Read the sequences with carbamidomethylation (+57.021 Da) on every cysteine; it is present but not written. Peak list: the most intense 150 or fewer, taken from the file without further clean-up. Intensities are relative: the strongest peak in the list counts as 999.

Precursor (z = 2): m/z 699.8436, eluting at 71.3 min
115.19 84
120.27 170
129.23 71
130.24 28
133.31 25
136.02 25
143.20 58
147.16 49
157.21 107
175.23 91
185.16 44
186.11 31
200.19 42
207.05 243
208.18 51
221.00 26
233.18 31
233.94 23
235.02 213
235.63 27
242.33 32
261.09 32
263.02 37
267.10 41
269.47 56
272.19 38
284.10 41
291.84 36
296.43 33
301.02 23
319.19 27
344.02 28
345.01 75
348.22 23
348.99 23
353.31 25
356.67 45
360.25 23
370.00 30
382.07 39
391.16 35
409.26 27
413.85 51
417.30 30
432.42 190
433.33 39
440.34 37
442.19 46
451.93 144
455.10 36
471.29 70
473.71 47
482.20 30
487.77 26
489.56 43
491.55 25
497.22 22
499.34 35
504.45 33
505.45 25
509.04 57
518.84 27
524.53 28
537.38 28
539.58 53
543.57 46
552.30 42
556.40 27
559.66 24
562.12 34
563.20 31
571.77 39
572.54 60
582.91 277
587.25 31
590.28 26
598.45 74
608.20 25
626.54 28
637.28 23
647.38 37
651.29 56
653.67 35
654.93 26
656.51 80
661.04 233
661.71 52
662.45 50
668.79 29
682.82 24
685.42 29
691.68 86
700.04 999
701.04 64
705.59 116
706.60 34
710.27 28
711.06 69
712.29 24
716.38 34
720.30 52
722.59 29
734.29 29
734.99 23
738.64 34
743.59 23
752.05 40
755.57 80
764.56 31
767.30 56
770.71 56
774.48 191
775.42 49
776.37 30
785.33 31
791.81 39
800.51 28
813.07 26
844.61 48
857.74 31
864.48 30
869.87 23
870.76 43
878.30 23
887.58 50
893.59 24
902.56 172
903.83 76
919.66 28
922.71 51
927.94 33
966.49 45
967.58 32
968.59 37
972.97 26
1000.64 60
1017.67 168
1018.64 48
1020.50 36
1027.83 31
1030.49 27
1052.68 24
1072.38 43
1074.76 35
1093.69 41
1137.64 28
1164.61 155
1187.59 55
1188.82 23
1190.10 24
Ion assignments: 120.27 is immonium F; 157.21 is y1-H2O; 175.23 is y1; 207.05 is a2; 235.02 is b2; 432.42 is y3; 433.33 is y3 13C; 451.93 is y7^2; 497.22 is b4; 582.91 is y9^2; 661.04 is y5; 774.48 is y6; 775.42 is y6 13C; 902.56 is y7; 1017.67 is y8; 1018.64 is y8 13C; 1164.61 is y9
Candidate: SFFDKLNDWAR
Match probability: 99%
Elemental formula: C65H91N17O18; Monoisotopic mass: 1397.6728 Da; Bonds covered: 7 of 10; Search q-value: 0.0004; From protein: Aspartate--tRNA(Asp/Asn) ligase (aspS, B7KN33); Taxon: Methylorubrum extorquens; Neutral mass: 1397.673 Da; Order taken from the database: S1-F2, N7-D8, W9-A10

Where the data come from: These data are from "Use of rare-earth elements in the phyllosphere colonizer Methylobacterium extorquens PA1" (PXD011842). Material from Methylorubrum extorquens PA1 was analysed. Sample conditions: strain: PA1; material: bacterial cells. Digest: trypsin. Setup: Orbitrap Fusion, HCD. Fragment m/z values are accurate only to about 0.5.